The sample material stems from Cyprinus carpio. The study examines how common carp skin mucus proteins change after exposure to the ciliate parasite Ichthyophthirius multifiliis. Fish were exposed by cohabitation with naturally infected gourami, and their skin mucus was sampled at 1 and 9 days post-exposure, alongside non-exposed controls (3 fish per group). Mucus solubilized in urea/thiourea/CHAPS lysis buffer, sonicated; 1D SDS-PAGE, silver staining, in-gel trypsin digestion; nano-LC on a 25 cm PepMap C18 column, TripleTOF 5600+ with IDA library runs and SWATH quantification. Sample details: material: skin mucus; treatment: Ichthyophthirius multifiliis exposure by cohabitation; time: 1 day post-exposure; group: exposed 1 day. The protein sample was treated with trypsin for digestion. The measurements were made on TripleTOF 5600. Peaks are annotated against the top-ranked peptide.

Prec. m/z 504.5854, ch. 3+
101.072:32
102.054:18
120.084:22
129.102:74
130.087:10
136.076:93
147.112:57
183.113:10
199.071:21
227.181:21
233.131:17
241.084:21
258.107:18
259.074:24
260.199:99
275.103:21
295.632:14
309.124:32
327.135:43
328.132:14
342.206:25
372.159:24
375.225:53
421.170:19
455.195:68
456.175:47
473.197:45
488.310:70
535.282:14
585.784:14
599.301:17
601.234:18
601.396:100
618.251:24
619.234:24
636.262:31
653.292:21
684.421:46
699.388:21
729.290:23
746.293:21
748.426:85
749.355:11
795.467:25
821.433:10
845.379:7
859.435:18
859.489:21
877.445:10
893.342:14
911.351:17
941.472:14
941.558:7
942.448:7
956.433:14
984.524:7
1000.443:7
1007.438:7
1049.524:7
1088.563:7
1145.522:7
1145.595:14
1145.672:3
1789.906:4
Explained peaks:
147.11,y1
260.20,y2
375.23,y3
488.31,y4
601.40,y5
748.43,y6
473.20,b4
636.26,b5
911.35,b7
129.10,y1-18
130.09,y1-17
199.07,b2-17
327.14,b3-17
455.20,b4-18
456.18,b4-17
618.25,b5-18
619.23,b5-17
893.34,b7-18
101.07,a1
258.11,internal-QE
421.17,internal-QEY
102.05,immonium E
136.08,immonium Y
Leading candidate: QSQEYQM[Oxidation]LLDIK (very strong, 99%)
Molecular formula: C65H106N16O23S
Matched intensity: 62%
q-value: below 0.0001
Precursor neutral mass: 1510.734 Da
Stretches of unproven order: Q1-E4